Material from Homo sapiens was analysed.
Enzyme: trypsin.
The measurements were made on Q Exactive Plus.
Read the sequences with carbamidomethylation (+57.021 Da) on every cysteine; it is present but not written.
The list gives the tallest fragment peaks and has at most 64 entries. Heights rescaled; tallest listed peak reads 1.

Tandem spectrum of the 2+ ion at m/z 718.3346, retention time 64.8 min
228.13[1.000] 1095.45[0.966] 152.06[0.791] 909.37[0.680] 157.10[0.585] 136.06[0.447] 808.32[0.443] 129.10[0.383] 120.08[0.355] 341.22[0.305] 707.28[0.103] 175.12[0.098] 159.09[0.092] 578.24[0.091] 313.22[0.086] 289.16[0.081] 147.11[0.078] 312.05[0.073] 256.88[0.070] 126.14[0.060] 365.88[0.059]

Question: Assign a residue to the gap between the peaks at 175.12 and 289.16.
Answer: A residue mass of 114.04, that of asparagine (N), matches the observed gap of 114.04.

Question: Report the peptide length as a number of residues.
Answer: 11 residues long.

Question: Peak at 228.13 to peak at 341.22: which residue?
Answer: The gap comes to 113.09. The residue that fits is leucine or isoleucine (L/I), residue mass 113.08.

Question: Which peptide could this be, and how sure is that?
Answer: [+43.0058]-IAIWTTECENR (0.90)

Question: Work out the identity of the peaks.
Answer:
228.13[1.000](b2) 1095.45[0.966](y8) 152.06[0.791](unassigned) 909.37[0.680](y7) 157.10[0.585](b1) 136.06[0.447](unassigned) 808.32[0.443](y6) 129.10[0.383](a1) 120.08[0.355](unassigned) 341.22[0.305](b3) 707.28[0.103](y5) 175.12[0.098](y1) 159.09[0.092](W immonium) 578.24[0.091](y4) 313.22[0.086](a3) 289.16[0.081](y2) 147.11[0.078](unassigned) 312.05[0.073](unassigned) 256.88[0.070](unassigned) 126.14[0.060](unassigned) 365.88[0.059](unassigned)

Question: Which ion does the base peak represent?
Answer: m/z 228.13 corresponds to b2, i.e. the first 2 residues (IA), charge 1+.

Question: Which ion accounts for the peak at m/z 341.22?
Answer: Peak at m/z 341.22, assigned b3: the first 3 residues (IAI), charge 1+.

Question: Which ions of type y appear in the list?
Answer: y1, y2, y4, y5, y6, y7 and y8.